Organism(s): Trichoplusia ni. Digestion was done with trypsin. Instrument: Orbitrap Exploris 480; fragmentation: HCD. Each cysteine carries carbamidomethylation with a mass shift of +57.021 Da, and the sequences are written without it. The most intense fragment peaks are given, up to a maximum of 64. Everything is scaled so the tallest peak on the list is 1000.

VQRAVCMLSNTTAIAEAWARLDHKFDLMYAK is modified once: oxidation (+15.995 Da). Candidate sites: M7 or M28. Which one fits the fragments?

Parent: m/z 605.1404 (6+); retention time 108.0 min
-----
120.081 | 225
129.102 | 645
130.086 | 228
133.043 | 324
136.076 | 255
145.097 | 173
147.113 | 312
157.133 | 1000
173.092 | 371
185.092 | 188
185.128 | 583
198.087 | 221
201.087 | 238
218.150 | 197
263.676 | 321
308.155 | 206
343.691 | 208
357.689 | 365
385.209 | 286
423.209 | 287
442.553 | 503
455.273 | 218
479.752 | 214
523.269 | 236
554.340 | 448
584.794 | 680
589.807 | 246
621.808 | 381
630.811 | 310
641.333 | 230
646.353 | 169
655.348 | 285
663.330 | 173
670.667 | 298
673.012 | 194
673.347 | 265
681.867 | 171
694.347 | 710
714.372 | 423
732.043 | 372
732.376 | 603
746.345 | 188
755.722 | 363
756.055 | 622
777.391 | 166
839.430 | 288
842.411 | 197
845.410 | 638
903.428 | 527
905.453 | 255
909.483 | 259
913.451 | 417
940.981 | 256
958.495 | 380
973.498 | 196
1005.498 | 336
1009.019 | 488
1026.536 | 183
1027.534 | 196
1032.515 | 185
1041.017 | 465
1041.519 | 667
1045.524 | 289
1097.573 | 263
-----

M28 is the site: VQRAVCMLSNTTAIAEAWARLDHKFDLM(ox)YAK. Putting the modification on M28 matches y9++ at 584.794, y17+++ at 694.347 and b7+ at 845.410; putting it on M7 does not.

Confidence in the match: high, 99%
Interpreted peaks:
imm F	120.081
y1-H2O+	129.102
y1-NH3+	130.086
imm C(cam)	133.043
imm Y	136.076
internal-TA-CO	145.097
y1+	147.113
internal-AI-CO	157.133
internal-TA	173.092
internal-AI	185.128
internal-AE	201.087
y2+	218.150
b6++	357.689
internal-AIAE	385.209
b7++	423.209
b4+	455.273
b8++	479.752
b9++	523.269
b5+	554.340
y9++	584.794
b11-H2O++	621.808
b11++	630.811
y5+	641.333
y16+++	670.667
y17+++	694.347
b6+	714.372
y18+++	732.043
y18+++ isotope	732.376
y19+++	755.722
y19+++ isotope	756.055
y7-CH4SO+	839.430
b7+	845.410
y7+	903.428
y14++	905.453
y15++	940.981
b8+	958.495
y16-CH4SO++	973.498
y16++	1005.498
y17-CH4SO++	1009.019
y17++	1041.017
y17++ isotope	1041.519
b9+	1045.524